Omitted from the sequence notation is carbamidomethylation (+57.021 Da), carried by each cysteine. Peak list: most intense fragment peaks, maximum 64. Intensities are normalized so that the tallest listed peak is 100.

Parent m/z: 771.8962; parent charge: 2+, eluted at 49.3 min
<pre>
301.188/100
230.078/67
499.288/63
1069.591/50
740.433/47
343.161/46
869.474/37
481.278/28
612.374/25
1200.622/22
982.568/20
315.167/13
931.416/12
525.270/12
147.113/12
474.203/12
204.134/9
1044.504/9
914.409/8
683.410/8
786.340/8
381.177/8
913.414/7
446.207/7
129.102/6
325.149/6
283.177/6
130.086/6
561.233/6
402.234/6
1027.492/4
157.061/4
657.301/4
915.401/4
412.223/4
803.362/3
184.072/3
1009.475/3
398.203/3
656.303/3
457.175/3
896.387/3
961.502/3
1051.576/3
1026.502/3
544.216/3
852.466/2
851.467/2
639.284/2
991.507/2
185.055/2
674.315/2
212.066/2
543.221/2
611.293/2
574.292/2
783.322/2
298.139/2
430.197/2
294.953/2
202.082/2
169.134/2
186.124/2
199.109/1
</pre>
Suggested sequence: NN[Deamidated]LMSLEGALPTPGK, probability 80%; N[Deamidated]NLMSLEGALPTPGK, probability 20%
Positional isomers that this scan does not fully resolve.
Taxon: Homo sapiens
Matched peaks for the leading candidate: 129.10 -> y1-H2O, 130.09 -> y1-NH3, 147.11 -> y1, 186.12 -> y2-H2O, 199.11 -> int PT, 202.08 -> a2, 204.13 -> y2, 212.07 -> b2-H2O, 230.08 -> b2, 283.18 -> y3-H2O, 301.19 -> y3, 315.17 -> a3, 325.15 -> b3-H2O, 343.16 -> b3, 402.23 -> y4, 446.21 -> a4, 457.18 -> b4-NH3, 474.20 -> b4, 481.28 -> y5-H2O, 499.29 -> y5, 543.22 -> b5-H2O, 561.23 -> b5, 612.37 -> y6, 656.30 -> b6-H2O, 674.32 -> b6, 683.41 -> y7, 740.43 -> y8, 786.34 -> b7-NH3, 803.36 -> b7, 851.47 -> y9-H2O, 852.47 -> y9-H2O iso1, 869.47 -> y9, 913.41 -> b9-H2O, 914.41 -> b9-H2O iso1, 931.42 -> b9, 1026.50 -> b10-H2O, 1044.50 -> b10, 1051.58 -> y11-H2O, 1069.59 -> y11, 1200.62 -> y12

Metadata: The sample material stems from Homo sapiens. The protein sample was treated with trypsin for digestion. Fragmented by HCD.